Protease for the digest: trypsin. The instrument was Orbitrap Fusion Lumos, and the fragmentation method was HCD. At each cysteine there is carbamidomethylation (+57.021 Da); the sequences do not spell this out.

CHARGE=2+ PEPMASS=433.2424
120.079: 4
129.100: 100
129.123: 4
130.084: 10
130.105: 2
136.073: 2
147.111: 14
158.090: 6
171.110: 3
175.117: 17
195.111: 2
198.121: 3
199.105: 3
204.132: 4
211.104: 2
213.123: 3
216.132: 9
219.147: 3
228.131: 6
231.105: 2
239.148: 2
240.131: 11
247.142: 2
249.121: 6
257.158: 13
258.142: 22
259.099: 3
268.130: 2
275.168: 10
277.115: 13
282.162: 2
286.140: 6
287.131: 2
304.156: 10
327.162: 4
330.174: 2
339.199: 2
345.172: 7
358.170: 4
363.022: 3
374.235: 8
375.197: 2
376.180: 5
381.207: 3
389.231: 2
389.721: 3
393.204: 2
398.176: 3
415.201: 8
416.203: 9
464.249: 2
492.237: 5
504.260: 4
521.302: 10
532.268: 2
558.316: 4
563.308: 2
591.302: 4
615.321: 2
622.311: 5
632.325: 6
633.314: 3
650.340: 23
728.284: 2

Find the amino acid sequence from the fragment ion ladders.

For the precursor at m/z 433.2424 in charge state 2+, the neutral mass is 864.470 Da.

y ladder from the C-terminus, baseline water + proton = 19.018:
y1 147.111: +128.093 = K
y2 275.168: +128.057 = Q
y3 374.235: +99.067 = V
y4 521.302: +147.067 = F
y5 650.340: +129.038 = E
End of the y ladder to MH+: 215.14 = perhaps K + S (order unknown)

From the N-terminus, the b series, with one proton (1.007) as its origin:
b2 216.132: +215.125 = perhaps K + S (order unknown)
b3 345.172: +129.040 = E
b4 492.237: +147.065 = F
b5 591.302: +99.065 = V
Last b -> MH+ - H2O (whole peptide): 256.16 = perhaps K + Q (order unknown)

Together the steps give [215.125]EFVQK, with each open stretch written as its mass.

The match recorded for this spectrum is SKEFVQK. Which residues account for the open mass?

- SK: calculated 215.127, observed 215.125
Total: 864.471 Da calculated, 864.470 Da from the precursor.

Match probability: 99%
Fragment matches: 147.111 y1+; 275.168 y2+; 374.235 y3+; 521.302 y4+; 650.340 y5+; 389.721 y6++; 216.132 b2+; 345.172 b3+; 492.237 b4+; 591.302 b5+; 129.100 y1-H2O+; 130.084 y1-NH3+; 257.158 y2-H2O+; 258.142 y2-NH3+; 633.314 y5-NH3+; 381.207 y6-NH3++; 198.121 b2-H2O+; 199.105 b2-NH3+; 327.162 b3-H2O+; 563.308 a5+; 358.170 internal-EFV-H2O; 375.197 internal-FVQ; 376.180 internal-EFV; 120.079 immonium F; 130.105 y1-H2O+ isotope